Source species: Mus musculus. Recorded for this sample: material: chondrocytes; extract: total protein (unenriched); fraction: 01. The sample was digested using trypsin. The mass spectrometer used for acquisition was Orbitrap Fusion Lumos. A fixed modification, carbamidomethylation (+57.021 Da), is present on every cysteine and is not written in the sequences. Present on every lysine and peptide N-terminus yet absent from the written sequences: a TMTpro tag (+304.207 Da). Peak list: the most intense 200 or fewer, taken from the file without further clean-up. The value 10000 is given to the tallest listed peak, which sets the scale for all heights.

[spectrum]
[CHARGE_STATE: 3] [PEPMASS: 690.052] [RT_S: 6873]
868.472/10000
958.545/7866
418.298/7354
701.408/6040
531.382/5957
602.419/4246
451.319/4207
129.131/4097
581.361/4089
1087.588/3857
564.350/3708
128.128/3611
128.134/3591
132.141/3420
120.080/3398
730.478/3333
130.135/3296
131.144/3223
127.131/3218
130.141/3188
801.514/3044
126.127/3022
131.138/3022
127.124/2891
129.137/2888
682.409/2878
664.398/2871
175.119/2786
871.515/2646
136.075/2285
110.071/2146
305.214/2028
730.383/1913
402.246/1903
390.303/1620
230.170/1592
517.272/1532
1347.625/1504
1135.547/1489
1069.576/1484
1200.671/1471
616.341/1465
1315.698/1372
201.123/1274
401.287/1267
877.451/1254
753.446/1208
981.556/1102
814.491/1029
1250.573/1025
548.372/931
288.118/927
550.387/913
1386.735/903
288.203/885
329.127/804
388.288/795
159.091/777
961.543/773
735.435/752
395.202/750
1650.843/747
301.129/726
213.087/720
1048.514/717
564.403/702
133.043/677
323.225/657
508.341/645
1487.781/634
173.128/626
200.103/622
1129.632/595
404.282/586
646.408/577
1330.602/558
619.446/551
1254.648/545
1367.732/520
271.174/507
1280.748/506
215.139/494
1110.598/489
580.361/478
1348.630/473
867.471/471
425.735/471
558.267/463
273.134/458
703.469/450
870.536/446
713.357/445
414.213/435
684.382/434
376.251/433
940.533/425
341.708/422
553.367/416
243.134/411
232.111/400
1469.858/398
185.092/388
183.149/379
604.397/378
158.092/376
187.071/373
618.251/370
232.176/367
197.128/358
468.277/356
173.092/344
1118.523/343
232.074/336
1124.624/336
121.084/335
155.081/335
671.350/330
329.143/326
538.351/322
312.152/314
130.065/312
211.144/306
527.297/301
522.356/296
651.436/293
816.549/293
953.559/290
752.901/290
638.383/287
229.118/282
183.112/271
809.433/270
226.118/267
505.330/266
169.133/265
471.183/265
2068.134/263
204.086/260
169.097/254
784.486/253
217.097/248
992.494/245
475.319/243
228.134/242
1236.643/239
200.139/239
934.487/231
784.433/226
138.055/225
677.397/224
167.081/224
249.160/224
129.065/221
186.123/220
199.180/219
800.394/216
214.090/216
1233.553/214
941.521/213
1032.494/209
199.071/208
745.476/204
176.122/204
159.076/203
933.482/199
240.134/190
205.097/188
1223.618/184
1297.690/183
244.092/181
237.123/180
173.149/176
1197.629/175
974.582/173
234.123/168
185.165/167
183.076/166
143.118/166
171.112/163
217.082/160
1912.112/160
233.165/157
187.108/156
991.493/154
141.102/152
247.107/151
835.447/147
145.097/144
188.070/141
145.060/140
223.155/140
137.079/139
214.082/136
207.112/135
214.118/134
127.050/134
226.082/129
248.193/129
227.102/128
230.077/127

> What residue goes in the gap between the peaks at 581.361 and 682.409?
The residue mass of threonine (T) is 101.048, which matches the gap of 101.048.

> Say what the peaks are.
110.071 -> imm(H), 126.127 -> reporter ion, 127.050 -> int. SG-H2O, 127.124 -> reporter ion, 127.131 -> reporter ion, 128.128 -> reporter ion, 128.134 -> reporter ion, 129.131 -> reporter ion, 129.137 -> reporter ion, 130.135 -> reporter ion, 130.141 -> reporter ion, 131.138 -> reporter ion, 131.144 -> reporter ion, 132.141 -> reporter ion, 136.075 -> imm(Y), 137.079 -> imm(Y) isotope, 143.118 -> int. GL-CO, 145.060 -> int. SG, 145.097 -> int. TA-CO, 155.081 -> int. TA-H2O, 158.092 -> y1-NH3, 159.076 -> int. AD-CO, 171.112 -> int. GL, 173.092 -> int. TA, 175.119 -> y1, 176.122 -> y1 isotope, 187.071 -> int. AD, 199.071 -> int. ES-H2O, 201.123 -> int. DL-CO, 215.139 -> int. LE-CO, 217.082 -> int. ES, 229.118 -> int. DL, 243.134 -> int. LE, 271.174 -> y2-NH3, 273.134 -> int. HY-CO, 288.118 -> int. TAD, 288.203 -> y2, 301.129 -> int. HY, 305.214 -> tag ion, 390.303 -> a1, 395.202 -> int. SGLH, 401.287 -> y3, 414.213 -> int. LHY, 418.298 -> b1, 527.297 -> int. LHYL, 553.367 -> a2, 564.350 -> y4, 581.361 -> b2, 664.398 -> b3-H2O, 682.409 -> b3, 684.382 -> parent-NH3+++, 701.408 -> y5, 735.435 -> b4-H2O, 752.901 -> b11++, 753.446 -> b4, 814.491 -> y6, 868.472 -> b5, 871.515 -> y7, 940.533 -> y8-H2O, 941.521 -> y8-NH3, 953.559 -> a6, 958.545 -> y8, 981.556 -> b6, 1069.576 -> y9-H2O, 1087.588 -> y9, 1110.598 -> b7, 1197.629 -> b8, 1200.671 -> y10, 1236.643 -> b9-H2O, 1254.648 -> b9, 1297.690 -> y11-H2O, 1315.698 -> y11, 1367.732 -> b10, 1386.735 -> y12, 1487.781 -> y13, 1650.843 -> y14, 2068.134 -> parent

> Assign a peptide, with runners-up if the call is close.
  LYTADLESGLHYLLR (prob. 0.99)

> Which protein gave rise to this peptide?
Sulfhydryl oxidase 2 (Qsox2, Q3TMX7), residues 316 to 330.

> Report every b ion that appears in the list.
b1, b2, b3, b4, b5, b6, b7, b8, b9, b10 and b11.

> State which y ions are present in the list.
y1, y2, y3, y4, y5, y6, y7, y8, y9, y10, y11, y12, y13 and y14.